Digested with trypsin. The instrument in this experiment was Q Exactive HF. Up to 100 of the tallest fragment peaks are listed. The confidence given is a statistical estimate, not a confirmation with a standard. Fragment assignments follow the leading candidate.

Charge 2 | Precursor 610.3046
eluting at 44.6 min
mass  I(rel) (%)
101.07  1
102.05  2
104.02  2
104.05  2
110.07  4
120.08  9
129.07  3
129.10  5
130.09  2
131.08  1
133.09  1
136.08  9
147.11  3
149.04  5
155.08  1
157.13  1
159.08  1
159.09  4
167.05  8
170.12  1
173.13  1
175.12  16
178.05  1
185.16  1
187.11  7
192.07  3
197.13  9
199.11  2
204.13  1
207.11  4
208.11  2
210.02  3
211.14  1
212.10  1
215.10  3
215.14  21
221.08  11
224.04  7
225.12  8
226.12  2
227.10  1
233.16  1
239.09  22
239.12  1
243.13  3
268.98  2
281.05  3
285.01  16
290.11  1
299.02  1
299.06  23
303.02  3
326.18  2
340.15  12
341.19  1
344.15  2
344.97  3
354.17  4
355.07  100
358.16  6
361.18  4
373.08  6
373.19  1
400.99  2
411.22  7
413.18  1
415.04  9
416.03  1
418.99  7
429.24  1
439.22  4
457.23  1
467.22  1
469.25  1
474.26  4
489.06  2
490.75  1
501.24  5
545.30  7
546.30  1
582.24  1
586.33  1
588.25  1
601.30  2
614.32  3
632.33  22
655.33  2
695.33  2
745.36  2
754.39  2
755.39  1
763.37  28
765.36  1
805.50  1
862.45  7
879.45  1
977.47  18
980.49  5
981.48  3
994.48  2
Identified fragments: 175.12 is y1+ +R; 361.18 is y3+ +AD; 474.26 is y4+ +I; 545.30 is y5+ +A; 632.33 is y6+ +S; 763.37 is y7+ +M; 862.45 is y8+ +V; 977.47 is y9+ +D; 243.13 is b2+ +EI; 358.16 is b3+ +D; 457.23 is b4+ +V; 344.15 is y3-NH3+; 614.32 is y6-H2O+; 745.36 is y7-H2O+; 373.19 is y7-H2O++; 225.12 is b2-H2O+; 340.15 is b3-H2O+; 439.22 is b4-H2O+; 102.05 is a1+; 215.14 is a2+; 104.05 is Imm-M
Leading candidate: EIDVMSAIADR
Chance of being right: 99%
Modifications: none
Monoisotopic mass: 1218.5914 Da
Mass error: +2.6 ppm
Share of listed intensity explained: 31%
Bond coverage: 8 of 10
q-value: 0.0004
Observed mass: 1218.595 Da
Order not fixed by the main ion series: E1-I2, A9-D10